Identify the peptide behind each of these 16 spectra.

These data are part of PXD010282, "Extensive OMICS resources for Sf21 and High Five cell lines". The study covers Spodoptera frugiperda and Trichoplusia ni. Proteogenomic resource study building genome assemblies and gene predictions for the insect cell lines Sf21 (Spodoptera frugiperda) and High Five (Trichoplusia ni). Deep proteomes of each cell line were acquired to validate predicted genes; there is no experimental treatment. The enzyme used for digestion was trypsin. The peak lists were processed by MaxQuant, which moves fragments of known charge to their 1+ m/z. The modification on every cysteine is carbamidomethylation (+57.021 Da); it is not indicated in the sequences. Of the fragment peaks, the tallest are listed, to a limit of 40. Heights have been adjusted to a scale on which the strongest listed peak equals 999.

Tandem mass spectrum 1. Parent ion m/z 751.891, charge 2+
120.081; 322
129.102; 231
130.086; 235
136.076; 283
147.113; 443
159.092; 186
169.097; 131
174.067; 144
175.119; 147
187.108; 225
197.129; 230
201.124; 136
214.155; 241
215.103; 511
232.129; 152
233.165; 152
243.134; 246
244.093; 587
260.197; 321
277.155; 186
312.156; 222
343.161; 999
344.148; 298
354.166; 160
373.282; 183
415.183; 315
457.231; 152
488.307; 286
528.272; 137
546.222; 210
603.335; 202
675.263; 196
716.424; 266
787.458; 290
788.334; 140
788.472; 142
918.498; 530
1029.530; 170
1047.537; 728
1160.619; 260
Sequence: VDQIEMALDDIIK
Estimated probability: 99%
Modified residues: none
Chemical formula: C65H111N15O23S
Annotated peaks:
120.081; 322 = ?
129.102; 231 = y1-H2O+
130.086; 235 = y1-NH3+
136.076; 283 = ?
147.113; 443 = y1+
159.092; 186 = ?
169.097; 131 = ?
174.067; 144 = ?
175.119; 147 = ?
187.108; 225 = a2+
197.129; 230 = ?
201.124; 136 = ?
214.155; 241 = ?
215.103; 511 = b2+
232.129; 152 = ?
233.165; 152 = ?
243.134; 246 = int. IE
244.093; 587 = int. DQ
260.197; 321 = y2+
277.155; 186 = ?
312.156; 222 = ?
343.161; 999 = b3+
344.148; 298 = int. LDD
354.166; 160 = ?
373.282; 183 = y3+
415.183; 315 = int. ALDD
457.231; 152 = int. LDDI
488.307; 286 = y4+
528.272; 137 = ?
546.222; 210 = ?
603.335; 202 = y5+
675.263; 196 = ?
716.424; 266 = y6+
787.458; 290 = y7+
788.334; 140 = ?
788.472; 142 = ?
918.498; 530 = y8+
1029.530; 170 = y9-H2O+
1047.537; 728 = y9+
1160.619; 260 = y10+

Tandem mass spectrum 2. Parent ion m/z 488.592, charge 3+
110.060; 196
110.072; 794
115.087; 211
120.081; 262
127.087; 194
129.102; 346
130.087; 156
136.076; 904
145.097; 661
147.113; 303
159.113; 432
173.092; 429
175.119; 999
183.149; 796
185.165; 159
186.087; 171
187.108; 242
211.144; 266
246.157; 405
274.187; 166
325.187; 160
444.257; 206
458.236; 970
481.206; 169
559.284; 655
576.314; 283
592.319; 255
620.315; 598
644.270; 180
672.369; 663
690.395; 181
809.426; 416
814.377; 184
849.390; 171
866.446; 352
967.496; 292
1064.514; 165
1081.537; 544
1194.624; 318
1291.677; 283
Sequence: ATPLNTGHLTPADR
Estimated probability: 99%
Modified residues: none
Chemical formula: C62H102N20O21
Annotated peaks:
110.060; 196 = ?
110.072; 794 = imm(H)
115.087; 211 = ?
120.081; 262 = ?
127.087; 194 = ?
129.102; 346 = ?
130.087; 156 = ?
136.076; 904 = ?
145.097; 661 = a2+
147.113; 303 = ?
159.113; 432 = ?
173.092; 429 = b2+
175.119; 999 = y1+
183.149; 796 = int. PL-CO
185.165; 159 = ?
186.087; 171 = ?
187.108; 242 = ?
211.144; 266 = int. PL
246.157; 405 = ?
274.187; 166 = ?
325.187; 160 = int. PLN
444.257; 206 = ?
458.236; 970 = y4+
481.206; 169 = ?
559.284; 655 = y5+
576.314; 283 = ?
592.319; 255 = ?
620.315; 598 = int. PLNTGH
644.270; 180 = ?
672.369; 663 = y6+
690.395; 181 = ?
809.426; 416 = y7+
814.377; 184 = ?
849.390; 171 = ?
866.446; 352 = y8+
967.496; 292 = y9+
1064.514; 165 = y10-NH3+
1081.537; 544 = y10+
1194.624; 318 = y11+
1291.677; 283 = y12+

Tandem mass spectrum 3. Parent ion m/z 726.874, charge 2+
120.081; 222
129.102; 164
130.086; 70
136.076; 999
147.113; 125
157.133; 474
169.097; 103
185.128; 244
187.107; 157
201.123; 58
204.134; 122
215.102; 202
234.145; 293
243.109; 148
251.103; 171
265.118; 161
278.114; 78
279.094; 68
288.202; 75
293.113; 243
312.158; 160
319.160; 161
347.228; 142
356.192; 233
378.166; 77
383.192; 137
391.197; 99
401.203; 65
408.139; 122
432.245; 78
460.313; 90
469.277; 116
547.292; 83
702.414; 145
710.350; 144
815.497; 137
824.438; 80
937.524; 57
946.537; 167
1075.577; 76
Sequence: VDYEMLNQLISK
Estimated probability: 99%
Modified residues: none
Chemical formula: C64H105N15O21S
Annotated peaks:
120.081; 222 = ?
129.102; 164 = y1-H2O+
130.086; 70 = y1-NH3+
136.076; 999 = imm(Y)
147.113; 125 = y1+
157.133; 474 = ?
169.097; 103 = ?
185.128; 244 = ?
187.107; 157 = a2+
201.123; 58 = int. IS
204.134; 122 = ?
215.102; 202 = b2+
234.145; 293 = y2+
243.109; 148 = int. NQ
251.103; 171 = ?
265.118; 161 = int. YE-CO
278.114; 78 = ?
279.094; 68 = ?
288.202; 75 = ?
293.113; 243 = int. YE
312.158; 160 = ?
319.160; 161 = ?
347.228; 142 = y3+
356.192; 233 = int. LNQ
378.166; 77 = b3+
383.192; 137 = ?
391.197; 99 = ?
401.203; 65 = ?
408.139; 122 = int. DYE
432.245; 78 = ?
460.313; 90 = y4+
469.277; 116 = int. LNQL
547.292; 83 = ?
702.414; 145 = y6+
710.350; 144 = ?
815.497; 137 = y7+
824.438; 80 = ?
937.524; 57 = ?
946.537; 167 = y8+
1075.577; 76 = y9+

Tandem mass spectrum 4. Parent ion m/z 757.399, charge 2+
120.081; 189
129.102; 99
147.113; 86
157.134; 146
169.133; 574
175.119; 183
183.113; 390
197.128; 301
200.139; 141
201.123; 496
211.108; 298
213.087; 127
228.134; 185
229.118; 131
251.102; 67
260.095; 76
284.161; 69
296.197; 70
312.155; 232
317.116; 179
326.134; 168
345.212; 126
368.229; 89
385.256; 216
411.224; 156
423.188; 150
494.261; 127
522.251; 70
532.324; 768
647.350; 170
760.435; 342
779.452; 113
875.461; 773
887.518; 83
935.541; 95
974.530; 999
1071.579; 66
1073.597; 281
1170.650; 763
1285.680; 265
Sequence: EVDPVVDLDFPLR
Estimated probability: 99%
Modified residues: none
Chemical formula: C69H108N16O22
Annotated peaks:
120.081; 189 = imm(F)
129.102; 99 = ?
147.113; 86 = ?
157.134; 146 = ?
169.133; 574 = int. PV-CO
175.119; 183 = y1+
183.113; 390 = ?
197.128; 301 = int. PV
200.139; 141 = ?
201.123; 496 = a2+
211.108; 298 = b2-H2O+
213.087; 127 = int. DP
228.134; 185 = ?
229.118; 131 = b2+
251.102; 67 = ?
260.095; 76 = ?
284.161; 69 = ?
296.197; 70 = int. PVV
312.155; 232 = int. VDP
317.116; 179 = ?
326.134; 168 = b3-H2O+
345.212; 126 = ?
368.229; 89 = y3-NH3+
385.256; 216 = y3+
411.224; 156 = int. VDPV
423.188; 150 = b4-H2O+
494.261; 127 = ?
522.251; 70 = b5-H2O+
532.324; 768 = y4+
647.350; 170 = y5+
760.435; 342 = y6+
779.452; 113 = ?
875.461; 773 = y7+
887.518; 83 = ?
935.541; 95 = ?
974.530; 999 = y8+
1071.579; 66 = ?
1073.597; 281 = y9+
1170.650; 763 = y10+
1285.680; 265 = y11+

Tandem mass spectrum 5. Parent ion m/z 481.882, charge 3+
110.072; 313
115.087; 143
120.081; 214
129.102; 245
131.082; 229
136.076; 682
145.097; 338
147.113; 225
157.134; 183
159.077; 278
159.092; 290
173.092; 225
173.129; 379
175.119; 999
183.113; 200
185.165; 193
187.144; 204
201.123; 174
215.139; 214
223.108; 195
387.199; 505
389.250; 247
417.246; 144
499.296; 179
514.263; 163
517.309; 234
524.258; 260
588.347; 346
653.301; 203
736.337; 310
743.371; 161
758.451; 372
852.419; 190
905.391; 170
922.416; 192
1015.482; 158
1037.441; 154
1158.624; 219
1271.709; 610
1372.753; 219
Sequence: LSAADWM(ox)EHPDR
Estimated probability: 90%
Modified residues: oxidation on M7
Chemical formula: C61H90N18O21S
Annotated peaks:
110.072; 313 = imm(H)
115.087; 143 = ?
120.081; 214 = ?
129.102; 245 = ?
131.082; 229 = ?
136.076; 682 = ?
145.097; 338 = ?
147.113; 225 = ?
157.134; 183 = ?
159.077; 278 = ?
159.092; 290 = imm(W)
173.092; 225 = ?
173.129; 379 = a2+
175.119; 999 = y1+
183.113; 200 = b2-H2O+
185.165; 193 = ?
187.144; 204 = ?
201.123; 174 = b2+
215.139; 214 = ?
223.108; 195 = ?
387.199; 505 = y3+
389.250; 247 = ?
417.246; 144 = ?
499.296; 179 = ?
514.263; 163 = ?
517.309; 234 = ?
524.258; 260 = y4+
588.347; 346 = ?
653.301; 203 = y5+
736.337; 310 = y6-CH4SO+
743.371; 161 = ?
758.451; 372 = ?
852.419; 190 = ?
905.391; 170 = ?
922.416; 192 = y7-CH4SO+
1015.482; 158 = ?
1037.441; 154 = y8-CH4SO+
1158.624; 219 = ?
1271.709; 610 = ?
1372.753; 219 = ?

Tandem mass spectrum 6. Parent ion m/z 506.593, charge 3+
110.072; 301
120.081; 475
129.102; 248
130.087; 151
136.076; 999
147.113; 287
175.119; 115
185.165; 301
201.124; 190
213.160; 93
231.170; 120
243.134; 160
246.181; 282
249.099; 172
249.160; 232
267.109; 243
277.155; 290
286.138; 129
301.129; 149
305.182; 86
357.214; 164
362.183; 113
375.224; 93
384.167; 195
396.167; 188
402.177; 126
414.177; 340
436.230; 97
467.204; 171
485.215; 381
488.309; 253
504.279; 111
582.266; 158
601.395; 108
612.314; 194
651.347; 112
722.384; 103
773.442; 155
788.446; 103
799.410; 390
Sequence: EHFAPYGDILEVK
Estimated probability: 99%
Modified residues: none
Chemical formula: C71H104N16O21
Annotated peaks:
110.072; 301 = imm(H)
120.081; 475 = imm(F)
129.102; 248 = y1-H2O+
130.087; 151 = y1-NH3+
136.076; 999 = imm(Y)
147.113; 287 = y1+
175.119; 115 = ?
185.165; 301 = ?
201.124; 190 = ?
213.160; 93 = ?
231.170; 120 = ?
243.134; 160 = int. LE
246.181; 282 = y2+
249.099; 172 = b2-H2O+
249.160; 232 = ?
267.109; 243 = b2+
277.155; 290 = ?
286.138; 129 = int. GDI
301.129; 149 = ?
305.182; 86 = ?
357.214; 164 = y3-H2O+
362.183; 113 = ?
375.224; 93 = y3+
384.167; 195 = ?
396.167; 188 = b3-H2O+
402.177; 126 = ?
414.177; 340 = b3+
436.230; 97 = ?
467.204; 171 = b4-H2O+
485.215; 381 = b4+
488.309; 253 = y4+
504.279; 111 = ?
582.266; 158 = b5+
601.395; 108 = y5+
612.314; 194 = ?
651.347; 112 = ?
722.384; 103 = ?
773.442; 155 = y7+
788.446; 103 = ?
799.410; 390 = ?

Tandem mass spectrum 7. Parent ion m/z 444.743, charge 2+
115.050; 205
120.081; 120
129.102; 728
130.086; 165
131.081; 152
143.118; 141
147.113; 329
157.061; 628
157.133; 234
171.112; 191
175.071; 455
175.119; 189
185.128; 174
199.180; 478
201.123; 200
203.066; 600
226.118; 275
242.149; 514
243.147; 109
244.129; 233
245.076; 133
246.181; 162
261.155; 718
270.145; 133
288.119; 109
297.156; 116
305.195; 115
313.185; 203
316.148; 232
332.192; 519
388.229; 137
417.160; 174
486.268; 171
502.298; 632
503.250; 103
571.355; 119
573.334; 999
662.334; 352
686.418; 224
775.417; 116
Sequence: SDIAGLANK
Estimated probability: 99%
Modified residues: none
Chemical formula: C37H65N11O14
Annotated peaks:
115.050; 205 = ?
120.081; 120 = ?
129.102; 728 = y1-H2O+
130.086; 165 = y1-NH3+
131.081; 152 = ?
143.118; 141 = int. GL-CO
147.113; 329 = y1+
157.061; 628 = ?
157.133; 234 = int. IA-CO
171.112; 191 = int. GL
175.071; 455 = a2+
175.119; 189 = ?
185.128; 174 = int. IA
199.180; 478 = ?
201.123; 200 = ?
203.066; 600 = b2+
226.118; 275 = ?
242.149; 514 = int. IAG
243.147; 109 = y2-H2O+
244.129; 233 = y2-NH3+
245.076; 133 = ?
246.181; 162 = ?
261.155; 718 = y2+
270.145; 133 = ?
288.119; 109 = ?
297.156; 116 = ?
305.195; 115 = ?
313.185; 203 = int. AGLA
316.148; 232 = b3+
332.192; 519 = y3+
388.229; 137 = ?
417.160; 174 = ?
486.268; 171 = ?
502.298; 632 = y5+
503.250; 103 = ?
571.355; 119 = ?
573.334; 999 = y6+
662.334; 352 = ?
686.418; 224 = y7+
775.417; 116 = ?

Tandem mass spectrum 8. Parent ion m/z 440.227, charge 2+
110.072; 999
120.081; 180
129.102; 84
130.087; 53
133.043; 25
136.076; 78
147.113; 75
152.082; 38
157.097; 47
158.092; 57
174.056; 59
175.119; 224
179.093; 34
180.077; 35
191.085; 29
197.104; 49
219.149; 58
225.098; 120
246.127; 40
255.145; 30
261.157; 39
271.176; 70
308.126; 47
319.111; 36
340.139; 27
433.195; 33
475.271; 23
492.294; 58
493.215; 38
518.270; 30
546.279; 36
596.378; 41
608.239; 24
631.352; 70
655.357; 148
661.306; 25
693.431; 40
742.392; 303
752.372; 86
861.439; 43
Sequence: HSYGFLR
Estimated probability: 95%
Modified residues: none
Chemical formula: C41H58N12O10
Annotated peaks:
110.072; 999 = imm(H)
120.081; 180 = imm(F)
129.102; 84 = ?
130.087; 53 = ?
133.043; 25 = ?
136.076; 78 = imm(Y)
147.113; 75 = ?
152.082; 38 = ?
157.097; 47 = ?
158.092; 57 = y1-NH3+
174.056; 59 = ?
175.119; 224 = y1+
179.093; 34 = ?
180.077; 35 = ?
191.085; 29 = ?
197.104; 49 = a2+
219.149; 58 = ?
225.098; 120 = b2+
246.127; 40 = ?
255.145; 30 = ?
261.157; 39 = ?
271.176; 70 = y2-NH3+
308.126; 47 = int. SYG
319.111; 36 = ?
340.139; 27 = ?
433.195; 33 = ?
475.271; 23 = y4-NH3+
492.294; 58 = y4+
493.215; 38 = ?
518.270; 30 = ?
546.279; 36 = ?
596.378; 41 = ?
608.239; 24 = ?
631.352; 70 = ?
655.357; 148 = y5+
661.306; 25 = ?
693.431; 40 = ?
742.392; 303 = y6+
752.372; 86 = ?
861.439; 43 = ?

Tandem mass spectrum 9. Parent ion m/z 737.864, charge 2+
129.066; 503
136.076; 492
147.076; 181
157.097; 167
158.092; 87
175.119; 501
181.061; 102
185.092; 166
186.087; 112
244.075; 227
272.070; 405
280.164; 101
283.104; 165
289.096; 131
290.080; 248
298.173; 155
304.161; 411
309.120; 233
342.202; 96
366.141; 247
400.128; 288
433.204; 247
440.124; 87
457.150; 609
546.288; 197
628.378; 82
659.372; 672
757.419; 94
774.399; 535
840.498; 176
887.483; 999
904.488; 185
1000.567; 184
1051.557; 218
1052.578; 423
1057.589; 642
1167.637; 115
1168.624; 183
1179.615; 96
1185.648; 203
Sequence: ECQGILDLIEER
Estimated probability: 99%
Modified residues: only the fixed ones
Chemical formula: C61H103N17O23S
Annotated peaks:
129.066; 503 = ?
136.076; 492 = ?
147.076; 181 = ?
157.097; 167 = ?
158.092; 87 = y1-NH3+
175.119; 501 = y1+
181.061; 102 = ?
185.092; 166 = ?
186.087; 112 = int. QG
244.075; 227 = ?
272.070; 405 = b2-H2O+
280.164; 101 = ?
283.104; 165 = ?
289.096; 131 = int. CQ
290.080; 248 = b2+
298.173; 155 = ?
304.161; 411 = y2+
309.120; 233 = ?
342.202; 96 = int. ILD
366.141; 247 = ?
400.128; 288 = b3-H2O+
433.204; 247 = y3+
440.124; 87 = ?
457.150; 609 = b4-H2O+
546.288; 197 = y4+
628.378; 82 = ?
659.372; 672 = y5+
757.419; 94 = ?
774.399; 535 = y6+
840.498; 176 = ?
887.483; 999 = y7+
904.488; 185 = ?
1000.567; 184 = y8+
1051.557; 218 = ?
1052.578; 423 = ?
1057.589; 642 = y9+
1167.637; 115 = y10-H2O+
1168.624; 183 = y10-NH3+
1179.615; 96 = ?
1185.648; 203 = y10+

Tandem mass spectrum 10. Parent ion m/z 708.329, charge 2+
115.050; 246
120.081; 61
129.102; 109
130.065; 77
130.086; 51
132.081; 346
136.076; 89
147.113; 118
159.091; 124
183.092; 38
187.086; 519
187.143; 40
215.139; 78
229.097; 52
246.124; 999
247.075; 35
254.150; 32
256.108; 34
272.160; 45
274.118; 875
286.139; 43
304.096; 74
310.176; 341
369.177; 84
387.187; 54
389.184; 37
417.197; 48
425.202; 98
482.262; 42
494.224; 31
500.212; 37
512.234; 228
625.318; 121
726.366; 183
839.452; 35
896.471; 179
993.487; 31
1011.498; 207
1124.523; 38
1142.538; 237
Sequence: SWMDGLTLSDYK
Estimated probability: 99%
Modified residues: none
Chemical formula: C63H94N14O21S
Annotated peaks:
115.050; 246 = ?
120.081; 61 = ?
129.102; 109 = y1-H2O+
130.065; 77 = ?
130.086; 51 = y1-NH3+
132.081; 346 = ?
136.076; 89 = imm(Y)
147.113; 118 = y1+
159.091; 124 = imm(W)
183.092; 38 = ?
187.086; 519 = ?
187.143; 40 = int. LT-CO
215.139; 78 = int. LT
229.097; 52 = ?
246.124; 999 = a2+
247.075; 35 = int. MD
254.150; 32 = int. GLT-H2O
256.108; 34 = b2-H2O+
272.160; 45 = int. GLT
274.118; 875 = b2+
286.139; 43 = int. DGL
304.096; 74 = int. MDG
310.176; 341 = y2+
369.177; 84 = ?
387.187; 54 = int. DGLT
389.184; 37 = ?
417.197; 48 = int. TLSD
425.202; 98 = y3+
482.262; 42 = ?
494.224; 31 = y4-H2O+
500.212; 37 = ?
512.234; 228 = y4+
625.318; 121 = y5+
726.366; 183 = y6+
839.452; 35 = y7+
896.471; 179 = y8+
993.487; 31 = y9-H2O+
1011.498; 207 = y9+
1124.523; 38 = y10-H2O+
1142.538; 237 = y10+

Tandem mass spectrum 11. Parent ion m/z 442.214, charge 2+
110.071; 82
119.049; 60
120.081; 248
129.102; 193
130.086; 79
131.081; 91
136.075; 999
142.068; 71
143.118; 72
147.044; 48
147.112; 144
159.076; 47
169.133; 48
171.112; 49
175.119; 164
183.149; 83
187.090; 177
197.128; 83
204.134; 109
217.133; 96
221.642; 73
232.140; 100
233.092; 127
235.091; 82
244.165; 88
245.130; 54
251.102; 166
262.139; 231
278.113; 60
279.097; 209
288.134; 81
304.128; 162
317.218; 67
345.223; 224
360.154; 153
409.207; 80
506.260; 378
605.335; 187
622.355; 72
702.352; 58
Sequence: YDVPFDK
Estimated probability: 99%
Modified residues: none
Chemical formula: C42H58N8O13
Annotated peaks:
110.071; 82 = ?
119.049; 60 = ?
120.081; 248 = imm(F)
129.102; 193 = y1-H2O+
130.086; 79 = y1-NH3+
131.081; 91 = ?
136.075; 999 = imm(Y)
142.068; 71 = ?
143.118; 72 = ?
147.044; 48 = ?
147.112; 144 = y1+
159.076; 47 = ?
169.133; 48 = int. VP-CO
171.112; 49 = ?
175.119; 164 = ?
183.149; 83 = ?
187.090; 177 = ?
197.128; 83 = int. VP
204.134; 109 = ?
217.133; 96 = int. PF-CO
221.642; 73 = ?
232.140; 100 = ?
233.092; 127 = ?
235.091; 82 = ?
244.165; 88 = ?
245.130; 54 = int. PF
251.102; 166 = a2+
262.139; 231 = y2+
278.113; 60 = ?
279.097; 209 = b2+
288.134; 81 = ?
304.128; 162 = ?
317.218; 67 = ?
345.223; 224 = ?
360.154; 153 = b3-H2O+
409.207; 80 = y3+
506.260; 378 = y4+
605.335; 187 = ?
622.355; 72 = ?
702.352; 58 = ?

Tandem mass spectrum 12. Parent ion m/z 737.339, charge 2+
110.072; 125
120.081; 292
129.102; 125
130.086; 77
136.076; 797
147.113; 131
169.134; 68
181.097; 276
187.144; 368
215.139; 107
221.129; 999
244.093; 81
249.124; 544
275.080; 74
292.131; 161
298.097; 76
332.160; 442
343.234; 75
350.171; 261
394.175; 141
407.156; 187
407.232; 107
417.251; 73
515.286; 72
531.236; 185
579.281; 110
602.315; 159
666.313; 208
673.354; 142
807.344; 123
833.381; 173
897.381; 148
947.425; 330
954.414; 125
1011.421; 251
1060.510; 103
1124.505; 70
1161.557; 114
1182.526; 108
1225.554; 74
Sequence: TFTINCASGDM(ox)LK
Estimated probability: 99%
Modified residues: oxidation on M11
Chemical formula: C61H100N16O22S2
Annotated peaks:
110.072; 125 = ?
120.081; 292 = imm(F)
129.102; 125 = y1-H2O+
130.086; 77 = y1-NH3+
136.076; 797 = ?
147.113; 131 = y1+
169.134; 68 = ?
181.097; 276 = ?
187.144; 368 = int. TI-CO
215.139; 107 = int. TI
221.129; 999 = a2+
244.093; 81 = ?
249.124; 544 = b2+
275.080; 74 = int. NC
292.131; 161 = ?
298.097; 76 = ?
332.160; 442 = b3-H2O+
343.234; 75 = y3-CH4SO+
350.171; 261 = b3+
394.175; 141 = ?
407.156; 187 = ?
407.232; 107 = y3+
417.251; 73 = ?
515.286; 72 = y5-CH4SO+
531.236; 185 = ?
579.281; 110 = y5+
602.315; 159 = y6-CH4SO+
666.313; 208 = y6+
673.354; 142 = y7-CH4SO+
807.344; 123 = ?
833.381; 173 = y8-CH4SO+
897.381; 148 = y8+
947.425; 330 = y9-CH4SO+
954.414; 125 = ?
1011.421; 251 = y9+
1060.510; 103 = y10-CH4SO+
1124.505; 70 = y10+
1161.557; 114 = y11-CH4SO+
1182.526; 108 = ?
1225.554; 74 = y11+

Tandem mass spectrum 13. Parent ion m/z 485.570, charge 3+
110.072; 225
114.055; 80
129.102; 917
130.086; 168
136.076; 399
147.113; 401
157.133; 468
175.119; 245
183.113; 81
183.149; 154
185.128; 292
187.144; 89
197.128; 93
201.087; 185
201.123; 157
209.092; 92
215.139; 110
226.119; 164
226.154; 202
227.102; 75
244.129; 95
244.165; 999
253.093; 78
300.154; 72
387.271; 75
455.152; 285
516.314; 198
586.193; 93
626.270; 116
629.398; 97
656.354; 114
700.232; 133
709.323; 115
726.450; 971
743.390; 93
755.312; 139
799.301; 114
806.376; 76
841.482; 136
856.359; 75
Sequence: LAEVVNMHDSDPK
Estimated probability: 90%
Modified residues: none
Chemical formula: C61H99N17O22S
Annotated peaks:
110.072; 225 = imm(H)
114.055; 80 = ?
129.102; 917 = y1-H2O+
130.086; 168 = y1-NH3+
136.076; 399 = ?
147.113; 401 = y1+
157.133; 468 = a2+
175.119; 245 = ?
183.113; 81 = ?
183.149; 154 = ?
185.128; 292 = b2+
187.144; 89 = ?
197.128; 93 = ?
201.087; 185 = ?
201.123; 157 = ?
209.092; 92 = ?
215.139; 110 = ?
226.119; 164 = ?
226.154; 202 = y2-H2O+
227.102; 75 = ?
244.129; 95 = ?
244.165; 999 = y2+
253.093; 78 = ?
300.154; 72 = int. AEV
387.271; 75 = ?
455.152; 285 = int. HDSD
516.314; 198 = ?
586.193; 93 = ?
626.270; 116 = ?
629.398; 97 = ?
656.354; 114 = ?
700.232; 133 = ?
709.323; 115 = ?
726.450; 971 = ?
743.390; 93 = ?
755.312; 139 = ?
799.301; 114 = ?
806.376; 76 = ?
841.482; 136 = ?
856.359; 75 = ?

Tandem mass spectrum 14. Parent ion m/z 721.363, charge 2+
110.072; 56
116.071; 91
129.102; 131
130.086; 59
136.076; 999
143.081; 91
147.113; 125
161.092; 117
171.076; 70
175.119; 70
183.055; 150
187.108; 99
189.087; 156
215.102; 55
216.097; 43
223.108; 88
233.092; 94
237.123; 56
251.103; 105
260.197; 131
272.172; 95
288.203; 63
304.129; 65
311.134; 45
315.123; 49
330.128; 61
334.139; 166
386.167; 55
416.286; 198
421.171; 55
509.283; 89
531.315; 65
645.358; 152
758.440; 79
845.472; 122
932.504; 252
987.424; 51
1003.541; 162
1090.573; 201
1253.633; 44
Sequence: STYSASSINDGVLK
Estimated probability: 99%
Modified residues: none
Chemical formula: C61H100N16O24
Annotated peaks:
110.072; 56 = ?
116.071; 91 = ?
129.102; 131 = y1-H2O+
130.086; 59 = y1-NH3+
136.076; 999 = imm(Y)
143.081; 91 = ?
147.113; 125 = y1+
161.092; 117 = a2+
171.076; 70 = b2-H2O+
175.119; 70 = ?
183.055; 150 = ?
187.108; 99 = ?
189.087; 156 = b2+
215.102; 55 = ?
216.097; 43 = ?
223.108; 88 = int. YS-CO
233.092; 94 = int. YS-H2O
237.123; 56 = ?
251.103; 105 = int. YS
260.197; 131 = y2+
272.172; 95 = ?
288.203; 63 = ?
304.129; 65 = ?
311.134; 45 = ?
315.123; 49 = ?
330.128; 61 = ?
334.139; 166 = b3-H2O+
386.167; 55 = int. NDGV
416.286; 198 = y4+
421.171; 55 = b4-H2O+
509.283; 89 = ?
531.315; 65 = y5+
645.358; 152 = y6+
758.440; 79 = y7+
845.472; 122 = y8+
932.504; 252 = y9+
987.424; 51 = ?
1003.541; 162 = y10+
1090.573; 201 = y11+
1253.633; 44 = y12+

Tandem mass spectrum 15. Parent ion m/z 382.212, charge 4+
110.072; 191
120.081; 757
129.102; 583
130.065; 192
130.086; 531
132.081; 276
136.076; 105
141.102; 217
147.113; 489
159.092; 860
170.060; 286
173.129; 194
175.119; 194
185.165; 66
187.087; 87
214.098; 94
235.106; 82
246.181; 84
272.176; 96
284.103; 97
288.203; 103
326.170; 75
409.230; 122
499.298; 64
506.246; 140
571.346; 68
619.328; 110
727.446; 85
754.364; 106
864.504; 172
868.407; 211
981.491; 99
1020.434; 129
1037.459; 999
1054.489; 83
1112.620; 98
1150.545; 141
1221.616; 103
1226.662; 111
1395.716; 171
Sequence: LWNTFHRPDLVK
Estimated probability: 99%
Modified residues: none
Chemical formula: C72H108N20O17
Annotated peaks:
110.072; 191 = imm(H)
120.081; 757 = imm(F)
129.102; 583 = y1-H2O+
130.065; 192 = ?
130.086; 531 = y1-NH3+
132.081; 276 = ?
136.076; 105 = ?
141.102; 217 = ?
147.113; 489 = y1+
159.092; 860 = imm(W)
170.060; 286 = ?
173.129; 194 = ?
175.119; 194 = ?
185.165; 66 = ?
187.087; 87 = ?
214.098; 94 = ?
235.106; 82 = ?
246.181; 84 = y2+
272.176; 96 = a2+
284.103; 97 = ?
288.203; 103 = ?
326.170; 75 = int. PDL
409.230; 122 = ?
499.298; 64 = ?
506.246; 140 = int. HRPD
571.346; 68 = y5+
619.328; 110 = ?
727.446; 85 = y6+
754.364; 106 = ?
864.504; 172 = y7+
868.407; 211 = ?
981.491; 99 = ?
1020.434; 129 = ?
1037.459; 999 = ?
1054.489; 83 = ?
1112.620; 98 = y9+
1150.545; 141 = b9-NH3+
1221.616; 103 = ?
1226.662; 111 = y10+
1395.716; 171 = y11-NH3+

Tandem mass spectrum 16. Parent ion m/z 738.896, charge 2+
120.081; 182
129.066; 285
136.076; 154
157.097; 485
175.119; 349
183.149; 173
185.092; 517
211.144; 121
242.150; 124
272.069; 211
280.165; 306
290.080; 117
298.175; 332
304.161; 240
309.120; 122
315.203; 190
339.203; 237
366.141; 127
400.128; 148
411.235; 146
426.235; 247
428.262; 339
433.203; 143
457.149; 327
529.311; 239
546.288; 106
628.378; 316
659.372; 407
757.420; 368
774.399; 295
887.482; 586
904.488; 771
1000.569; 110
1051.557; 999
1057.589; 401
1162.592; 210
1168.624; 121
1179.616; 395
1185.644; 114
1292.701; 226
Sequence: SPLQFFEVTPVGR
Estimated probability: 99%
Modified residues: none
Chemical formula: C69H105N17O19
Annotated peaks:
120.081; 182 = imm(F)
129.066; 285 = ?
136.076; 154 = ?
157.097; 485 = a2+
175.119; 349 = y1+
183.149; 173 = int. PL-CO
185.092; 517 = b2+
211.144; 121 = int. PL
242.150; 124 = int. LQ
272.069; 211 = ?
280.165; 306 = b3-H2O+
290.080; 117 = ?
298.175; 332 = b3+
304.161; 240 = ?
309.120; 122 = ?
315.203; 190 = ?
339.203; 237 = int. PLQ
366.141; 127 = ?
400.128; 148 = ?
411.235; 146 = y4-NH3+
426.235; 247 = b4+
428.262; 339 = y4+
433.203; 143 = ?
457.149; 327 = ?
529.311; 239 = y5+
546.288; 106 = ?
628.378; 316 = y6+
659.372; 407 = ?
757.420; 368 = y7+
774.399; 295 = ?
887.482; 586 = ?
904.488; 771 = y8+
1000.569; 110 = ?
1051.557; 999 = y9+
1057.589; 401 = ?
1162.592; 210 = y10-NH3+
1168.624; 121 = ?
1179.616; 395 = y10+
1185.644; 114 = ?
1292.701; 226 = y11+